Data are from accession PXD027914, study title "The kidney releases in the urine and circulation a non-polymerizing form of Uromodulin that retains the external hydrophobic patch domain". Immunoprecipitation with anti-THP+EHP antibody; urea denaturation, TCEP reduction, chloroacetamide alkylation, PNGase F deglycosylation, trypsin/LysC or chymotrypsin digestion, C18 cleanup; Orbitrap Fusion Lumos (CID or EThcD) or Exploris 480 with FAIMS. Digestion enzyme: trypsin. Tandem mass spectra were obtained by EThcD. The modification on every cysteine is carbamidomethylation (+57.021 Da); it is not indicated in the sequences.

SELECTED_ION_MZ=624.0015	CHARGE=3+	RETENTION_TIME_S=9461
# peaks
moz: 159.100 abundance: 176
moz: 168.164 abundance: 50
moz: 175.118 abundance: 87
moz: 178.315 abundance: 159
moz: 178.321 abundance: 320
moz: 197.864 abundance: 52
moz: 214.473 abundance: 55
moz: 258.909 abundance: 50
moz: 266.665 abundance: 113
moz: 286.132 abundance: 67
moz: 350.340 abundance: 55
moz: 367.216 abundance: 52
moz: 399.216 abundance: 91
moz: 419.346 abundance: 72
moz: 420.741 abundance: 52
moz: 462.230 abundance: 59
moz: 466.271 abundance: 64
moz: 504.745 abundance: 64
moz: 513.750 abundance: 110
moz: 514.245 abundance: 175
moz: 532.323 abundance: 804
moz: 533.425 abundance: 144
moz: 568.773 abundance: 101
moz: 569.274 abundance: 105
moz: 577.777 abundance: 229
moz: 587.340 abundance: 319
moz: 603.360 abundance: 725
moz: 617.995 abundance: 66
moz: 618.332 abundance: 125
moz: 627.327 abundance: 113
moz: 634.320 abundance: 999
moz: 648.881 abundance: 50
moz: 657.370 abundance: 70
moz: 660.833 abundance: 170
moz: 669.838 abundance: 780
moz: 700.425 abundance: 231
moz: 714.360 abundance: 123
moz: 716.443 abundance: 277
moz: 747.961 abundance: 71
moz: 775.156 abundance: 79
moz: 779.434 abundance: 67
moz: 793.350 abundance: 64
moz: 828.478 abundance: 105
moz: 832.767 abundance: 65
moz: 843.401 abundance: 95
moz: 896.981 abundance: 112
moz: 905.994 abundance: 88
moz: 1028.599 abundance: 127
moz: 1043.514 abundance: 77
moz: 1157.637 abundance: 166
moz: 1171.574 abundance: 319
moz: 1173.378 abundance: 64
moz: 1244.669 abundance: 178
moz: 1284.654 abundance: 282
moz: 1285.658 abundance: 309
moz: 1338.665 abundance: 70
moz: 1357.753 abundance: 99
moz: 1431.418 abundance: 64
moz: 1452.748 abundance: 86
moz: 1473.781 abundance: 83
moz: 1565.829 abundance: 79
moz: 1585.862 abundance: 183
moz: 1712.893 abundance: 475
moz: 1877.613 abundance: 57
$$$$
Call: MHLDLSELSQLAPIFR
Conf.: low
Runners-up: MHIDLSELSQLAPIFR [low]
Mass alone cannot separate the I and L versions.
Measured neutral mass: 1868.983 Da
Fragment ions, taking the likeliest candidate:
175.118	y1
532.323	y4
266.665	y4^2
603.360	y5
716.443	y6
466.271	y8^2
159.100	z1
587.340	z5
700.425	z6
828.478	z7
1028.599	z9
1157.637	z10
1244.669	z11
1357.753	z12
1585.862	z14
513.750	b9^2
577.777	b10^2
634.320	b11^2
1338.665	b12
669.838	b12^2
286.132	c2
399.216	c3
514.245	c4
627.327	c5
714.360	c6
843.401	c7
1043.514	c9
1171.574	c10
1284.654	c11
1452.748	c13
1565.829	c14
1712.893	c15
1473.781	z13+H
504.745	b9-H2O^2
568.773	b10-H2O^2
660.833	b12-H2O^2
617.995	precursor-H2O^3
569.274	b10-H2O^2 isotope
618.332	precursor-H2O^3 isotope
1285.658	c11 isotope